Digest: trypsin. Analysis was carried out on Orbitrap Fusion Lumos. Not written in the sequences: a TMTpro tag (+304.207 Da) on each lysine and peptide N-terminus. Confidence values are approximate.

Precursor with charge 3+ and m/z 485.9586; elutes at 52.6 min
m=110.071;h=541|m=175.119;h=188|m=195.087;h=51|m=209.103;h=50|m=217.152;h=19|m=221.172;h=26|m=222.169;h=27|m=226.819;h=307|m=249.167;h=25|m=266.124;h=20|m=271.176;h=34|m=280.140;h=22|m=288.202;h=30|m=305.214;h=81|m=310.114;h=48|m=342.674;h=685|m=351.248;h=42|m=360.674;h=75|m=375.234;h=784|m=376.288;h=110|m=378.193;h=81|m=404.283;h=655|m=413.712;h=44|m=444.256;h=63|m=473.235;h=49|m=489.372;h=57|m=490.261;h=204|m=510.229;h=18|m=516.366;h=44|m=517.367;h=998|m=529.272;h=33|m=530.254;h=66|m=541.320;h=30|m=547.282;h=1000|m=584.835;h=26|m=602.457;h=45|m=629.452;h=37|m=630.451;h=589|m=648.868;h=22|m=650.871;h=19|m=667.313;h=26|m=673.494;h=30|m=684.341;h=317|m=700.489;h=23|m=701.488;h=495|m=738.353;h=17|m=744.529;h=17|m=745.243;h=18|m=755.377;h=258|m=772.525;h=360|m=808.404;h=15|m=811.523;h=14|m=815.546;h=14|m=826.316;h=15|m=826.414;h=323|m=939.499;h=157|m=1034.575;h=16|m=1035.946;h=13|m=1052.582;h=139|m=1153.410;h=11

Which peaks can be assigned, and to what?
175.119 is y1 | 288.202 is y2 | 375.234 is y3 | 490.261 is y4 | 547.282 is y5 | 684.341 is y6 | 342.674 is y6++ | 755.377 is y7 | 378.193 is y7++ | 826.414 is y8 | 413.712 is y8++ | 939.499 is y9 | 1052.582 is y10 | 404.283 is b1 | 517.367 is b2 | 630.451 is b3 | 701.488 is b4 | 772.525 is b5 | 541.320 is b8++ | 584.835 is b9++ | 271.176 is y2-NH3 | 473.235 is y4-NH3 | 529.272 is y5-H2O | 530.254 is y5-NH3 | 667.313 is y6-NH3 | 738.353 is y7-NH3 | 808.404 is y8-H2O | 1034.575 is y10-H2O | 376.288 is a1 | 489.372 is a2 | 602.457 is a3 | 673.494 is a4 | 744.529 is a5 | 195.087 is internal HG | 209.103 is internal AH | 266.124 is internal AHG | 280.140 is internal AAH | 310.114 is internal HGN[Deamidated] | 110.071 is imm H | 305.214 is tag ion

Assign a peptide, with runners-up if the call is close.
VIIAAHGN[Deamidated]SLR
How sure: 99%

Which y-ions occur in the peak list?
y1, y2, y3, y4, y5, y6, y7, y8, y9 and y10.

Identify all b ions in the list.
b1, b2, b3, b4, b5, b8 and b9.

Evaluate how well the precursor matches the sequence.
The m/z should be 485.9583 in theory, so the error is +0.7 ppm.